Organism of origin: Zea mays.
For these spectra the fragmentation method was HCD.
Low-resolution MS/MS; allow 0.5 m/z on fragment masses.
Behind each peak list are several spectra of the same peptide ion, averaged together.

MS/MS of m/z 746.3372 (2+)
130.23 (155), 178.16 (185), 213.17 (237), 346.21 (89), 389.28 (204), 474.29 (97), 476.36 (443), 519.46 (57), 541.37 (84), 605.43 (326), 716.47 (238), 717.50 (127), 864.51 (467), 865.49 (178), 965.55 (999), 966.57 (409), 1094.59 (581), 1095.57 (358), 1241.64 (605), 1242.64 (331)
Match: SYFETMQESELK - 99%
Mods: none
Bonds covered: 7 of 11
Stretches of unproven order: S1-Y2, M6-Q7, E10-K12
Matched peaks: 130.23 y1-NH3 | 389.28 y3 | 474.29 y8-H2O(2+) | 476.36 y4 | 605.43 y5 | 716.47 y6-NH3 | 717.50 y6-NH3 iso1 | 864.51 y7 | 865.49 y7 iso1 | 965.55 y8 | 966.57 y8 iso1 | 1094.59 y9 | 1095.57 y9 iso1 | 1241.64 y10 | 1242.64 y10 iso1